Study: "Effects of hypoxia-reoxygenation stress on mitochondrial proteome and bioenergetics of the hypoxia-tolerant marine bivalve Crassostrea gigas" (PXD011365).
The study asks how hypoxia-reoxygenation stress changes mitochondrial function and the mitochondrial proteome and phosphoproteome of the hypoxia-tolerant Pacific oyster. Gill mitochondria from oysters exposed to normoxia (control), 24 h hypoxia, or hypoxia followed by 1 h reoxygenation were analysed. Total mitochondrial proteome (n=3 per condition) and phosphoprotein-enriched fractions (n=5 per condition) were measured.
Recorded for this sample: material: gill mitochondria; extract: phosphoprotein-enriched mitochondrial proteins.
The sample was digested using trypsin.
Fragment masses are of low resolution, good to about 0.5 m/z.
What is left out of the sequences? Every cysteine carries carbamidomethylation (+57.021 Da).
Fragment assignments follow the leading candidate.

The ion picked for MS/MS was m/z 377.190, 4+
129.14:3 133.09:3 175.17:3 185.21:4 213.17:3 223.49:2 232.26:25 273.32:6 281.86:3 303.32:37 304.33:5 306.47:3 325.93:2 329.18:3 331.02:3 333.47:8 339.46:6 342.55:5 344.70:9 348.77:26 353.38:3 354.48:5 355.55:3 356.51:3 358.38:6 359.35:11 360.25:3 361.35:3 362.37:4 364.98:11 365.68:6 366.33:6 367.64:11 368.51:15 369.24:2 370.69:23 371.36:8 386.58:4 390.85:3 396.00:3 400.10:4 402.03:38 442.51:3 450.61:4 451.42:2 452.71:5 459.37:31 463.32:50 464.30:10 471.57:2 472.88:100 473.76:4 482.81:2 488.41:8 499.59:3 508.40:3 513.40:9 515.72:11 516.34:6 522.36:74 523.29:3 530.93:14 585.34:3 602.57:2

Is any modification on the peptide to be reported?
No.

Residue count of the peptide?
A total of 14 residues.

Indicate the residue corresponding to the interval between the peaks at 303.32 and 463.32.
gap=160.00; residue=cysteine (C) with carbamidomethylation; residue mass=160.03

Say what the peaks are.
mz,ion
175.17,y1
303.32,y3
463.32,y4
232.26,y4++
488.41,y9++
359.35,b3
472.88,b9++
522.36,b10++
348.77,b10+++
402.03,b11+++
513.40,b5-H2O or b10-H2O++
360.25,b3 iso1
464.30,y4 iso1

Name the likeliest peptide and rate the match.
  DKDATGKEVVCGAR, near certain, 99%

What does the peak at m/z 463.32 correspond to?
Peak m/z 463.32 -> y4: the last 4 residues (CGAR), charge 1+.